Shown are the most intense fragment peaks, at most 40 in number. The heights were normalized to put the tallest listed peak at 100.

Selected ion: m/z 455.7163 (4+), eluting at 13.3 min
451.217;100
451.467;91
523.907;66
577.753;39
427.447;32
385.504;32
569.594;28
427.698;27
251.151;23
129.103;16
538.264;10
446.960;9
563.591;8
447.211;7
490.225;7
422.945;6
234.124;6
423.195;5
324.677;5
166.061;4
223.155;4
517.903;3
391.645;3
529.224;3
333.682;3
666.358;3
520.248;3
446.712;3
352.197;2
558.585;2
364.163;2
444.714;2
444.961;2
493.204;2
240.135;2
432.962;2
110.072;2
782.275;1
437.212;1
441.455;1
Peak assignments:
364.163  y3
493.204  y4
782.275  y6
391.645  y6^2+
529.224  y8^2+
577.753  y9^2+
385.504  y9^3+
490.225  y12^3+
523.907  y13^3+
569.594  y14^3+
427.447  y14^4+
251.151  b2
352.197  b3
538.264  b5
666.358  b6
333.682  b6^2+
558.585  b14^3+
129.103  y1-18
520.248  b5-18
324.677  b6-18^2+
223.155  a2
451.217  parent-18^4+
451.467  parent-17^4+
110.072  immonium H
427.698  y14^4+ M+1
Likeliest peptide: LHTGEKPFKC[+57.0215]EEC[+57.0215]GK 0.99
Formula: C77H122N22O25S2
Calculated monoisotopic mass: 1818.8393 Da
Precursor mass error: -1.8 ppm
Explained intensity: 89%
Order not fixed by the main ion series: G4-E5, F8-K9, C10-E11, C13-G14

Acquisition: Fragmentation technique: HCD. The sample consists of synthetic peptides.